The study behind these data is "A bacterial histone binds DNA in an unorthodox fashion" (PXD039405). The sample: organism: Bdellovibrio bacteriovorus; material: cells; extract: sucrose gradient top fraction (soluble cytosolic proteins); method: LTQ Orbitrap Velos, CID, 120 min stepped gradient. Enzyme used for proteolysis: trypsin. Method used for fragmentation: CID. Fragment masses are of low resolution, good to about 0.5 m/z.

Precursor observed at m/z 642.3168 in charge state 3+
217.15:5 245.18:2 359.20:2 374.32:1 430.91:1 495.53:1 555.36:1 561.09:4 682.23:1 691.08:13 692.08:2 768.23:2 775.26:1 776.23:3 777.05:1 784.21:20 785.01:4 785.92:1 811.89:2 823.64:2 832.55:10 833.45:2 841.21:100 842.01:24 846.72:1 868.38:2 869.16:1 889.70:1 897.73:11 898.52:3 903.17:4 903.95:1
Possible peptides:
1. MINWDEFEHIHVINK [firm, 99%]
Modified residues: none | Calculated monoisotopic mass: 1923.9302 Da | Precursor mass error: -0.8 ppm | Order not fixed by the main ion series: D5-V12, I13-K15
Ions assigned: 691.08 is y11++, 784.21 is y12++, 841.21 is y13++, 561.09 is y13+++, 897.73 is y14++, 245.18 is b2, 359.20 is b3, 776.23 is b12++, 217.15 is a2